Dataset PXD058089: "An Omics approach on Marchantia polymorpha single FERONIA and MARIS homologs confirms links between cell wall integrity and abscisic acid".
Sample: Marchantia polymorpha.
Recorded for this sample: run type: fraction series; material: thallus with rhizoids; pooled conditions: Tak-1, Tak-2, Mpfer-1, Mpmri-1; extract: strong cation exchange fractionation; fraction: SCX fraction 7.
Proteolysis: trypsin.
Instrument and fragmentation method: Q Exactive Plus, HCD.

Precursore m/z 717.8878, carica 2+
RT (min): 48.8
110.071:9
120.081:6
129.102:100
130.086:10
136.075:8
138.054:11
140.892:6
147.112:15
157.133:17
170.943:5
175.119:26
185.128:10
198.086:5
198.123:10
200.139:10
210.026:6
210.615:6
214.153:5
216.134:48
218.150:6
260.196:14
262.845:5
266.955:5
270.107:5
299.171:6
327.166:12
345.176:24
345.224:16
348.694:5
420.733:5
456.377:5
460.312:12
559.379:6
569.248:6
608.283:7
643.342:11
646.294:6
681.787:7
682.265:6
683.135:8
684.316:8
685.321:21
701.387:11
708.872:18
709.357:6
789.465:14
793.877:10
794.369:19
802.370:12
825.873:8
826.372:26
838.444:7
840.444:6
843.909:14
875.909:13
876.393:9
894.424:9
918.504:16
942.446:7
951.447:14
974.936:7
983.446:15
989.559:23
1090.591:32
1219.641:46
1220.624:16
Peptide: SKETAETEVSLLK
Conf.: firm
Alternatives: none in contention
Molecular formula: C61H107N15O24 | Monoisotopic mass: 1433.7613 Da | Precursor error: -0.2 ppm | Explained intensity: 47% | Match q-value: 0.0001 | Organism: Marchantia polymorpha | Residues the ladder does not order: S1-K2, T7-E8, S10-L11
Peak identities: {"129.102": "y1-H2O", "130.086": "y1-NH3", "147.112": "y1", "198.123": "b2-H2O", "216.134": "b2", "260.196": "y2", "327.166": "b3-H2O", "345.176": "b3", "460.312": "y4", "559.379": "y5", "708.872": "parent-H2O++", "789.465": "y7", "876.393": "b8", "918.504": "y8", "989.559": "y9", "1090.591": "y10", "1219.641": "y11"}